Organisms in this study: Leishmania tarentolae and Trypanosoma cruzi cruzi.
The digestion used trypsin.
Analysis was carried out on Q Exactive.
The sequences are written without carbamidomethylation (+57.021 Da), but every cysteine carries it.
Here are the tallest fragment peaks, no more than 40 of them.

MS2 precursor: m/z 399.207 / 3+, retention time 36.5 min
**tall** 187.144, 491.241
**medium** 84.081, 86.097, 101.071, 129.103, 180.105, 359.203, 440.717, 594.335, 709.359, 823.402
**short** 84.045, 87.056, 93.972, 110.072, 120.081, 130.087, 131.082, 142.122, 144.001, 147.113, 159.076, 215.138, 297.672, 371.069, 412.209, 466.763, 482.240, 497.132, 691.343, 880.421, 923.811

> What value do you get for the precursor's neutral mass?
The calculation (m/z − 1.00728) × 3 returns 1194.599 Da.

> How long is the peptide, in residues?
Number of residues: 11.

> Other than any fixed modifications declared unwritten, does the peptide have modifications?
None.

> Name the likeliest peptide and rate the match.
TITGNDGRFSK
Probability correct: 99%
Lower-ranked matches: -

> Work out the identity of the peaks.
{"Imm-K-NH3": 84.081, "Imm-L/I": 86.097, "Imm-N": 87.056, "Imm-F": 120.081, "y1-H2O": 129.103, "y1-NH3": 130.087, "TG-CO internal": 131.082, "y1": 147.113, "TG internal": 159.076, "a2": 187.144, "b2": 215.138, "y5^2": 297.672, "y7^2": 412.209, "y8^2": 440.717, "y9-H2O^2": 482.240, "y9^2": 491.241, "y5": 594.335, "y6-H2O": 691.343, "y6": 709.359, "y7": 823.402, "y8": 880.421}

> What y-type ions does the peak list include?
y1, y5, y6, y7, y8 and y9.

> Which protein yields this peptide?
Enoyl-CoA hydratase/isomerase domain-containing protein (C3747_85g224, A0A2V2WJM7, Trypanosoma cruzi), residues 234 to 244 (shared; other genes: 3).